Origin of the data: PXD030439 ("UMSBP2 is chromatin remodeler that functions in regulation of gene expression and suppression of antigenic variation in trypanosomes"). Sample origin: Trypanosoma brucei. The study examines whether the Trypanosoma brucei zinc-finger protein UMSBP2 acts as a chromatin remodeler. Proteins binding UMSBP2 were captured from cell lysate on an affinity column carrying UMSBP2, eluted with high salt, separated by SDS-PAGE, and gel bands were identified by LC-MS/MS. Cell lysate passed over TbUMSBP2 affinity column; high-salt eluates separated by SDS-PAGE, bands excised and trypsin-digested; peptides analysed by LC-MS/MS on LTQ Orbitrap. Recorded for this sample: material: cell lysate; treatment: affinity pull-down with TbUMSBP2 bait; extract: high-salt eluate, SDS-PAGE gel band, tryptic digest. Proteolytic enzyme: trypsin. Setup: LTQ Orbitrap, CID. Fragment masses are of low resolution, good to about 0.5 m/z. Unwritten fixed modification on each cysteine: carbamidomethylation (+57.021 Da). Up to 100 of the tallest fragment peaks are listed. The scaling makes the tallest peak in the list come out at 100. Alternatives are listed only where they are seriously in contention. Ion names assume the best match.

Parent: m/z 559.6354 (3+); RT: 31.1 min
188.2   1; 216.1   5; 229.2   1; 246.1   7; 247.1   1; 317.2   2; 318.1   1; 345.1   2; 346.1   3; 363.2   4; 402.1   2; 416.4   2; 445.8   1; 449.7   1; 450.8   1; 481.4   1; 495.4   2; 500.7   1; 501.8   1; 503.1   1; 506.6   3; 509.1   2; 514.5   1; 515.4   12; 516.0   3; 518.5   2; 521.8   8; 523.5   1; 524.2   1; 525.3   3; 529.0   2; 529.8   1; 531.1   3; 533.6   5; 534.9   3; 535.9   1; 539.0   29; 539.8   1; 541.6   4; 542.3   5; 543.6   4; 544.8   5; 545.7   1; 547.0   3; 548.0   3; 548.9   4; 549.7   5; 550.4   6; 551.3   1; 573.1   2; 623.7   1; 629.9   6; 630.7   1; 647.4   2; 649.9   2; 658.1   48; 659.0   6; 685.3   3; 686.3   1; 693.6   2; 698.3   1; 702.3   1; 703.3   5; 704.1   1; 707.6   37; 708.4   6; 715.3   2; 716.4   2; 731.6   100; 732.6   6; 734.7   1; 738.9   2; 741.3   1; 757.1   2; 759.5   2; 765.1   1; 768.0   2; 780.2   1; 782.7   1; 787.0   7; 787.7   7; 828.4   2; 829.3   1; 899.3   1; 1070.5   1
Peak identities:
mz,ion
246.1,y2 +VK
703.3,y7
658.1,y13^2+
731.6,y14^2+ +F
216.1,b2 +NT
363.2,b3 +F
716.4,b14^2+
345.1,b3-18
346.1,b3-17
707.6,b14-18^2+
515.4,y10^2+ or b5-18
Possible identities:
#1 NTFGIDVVKGDVADVK (prob. 99%)
Modifications: none; Molecular formula: C74H121N19O25; Monoisotopic mass: 1675.8781 Da; Explained intensity: 52%; Bonds covered: 4 of 15; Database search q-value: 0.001; From protein: CCT-beta (Tb11.42.0003, Q386W9); Protein's organism: Trypanosoma brucei; Measured neutral mass: 1675.884 Da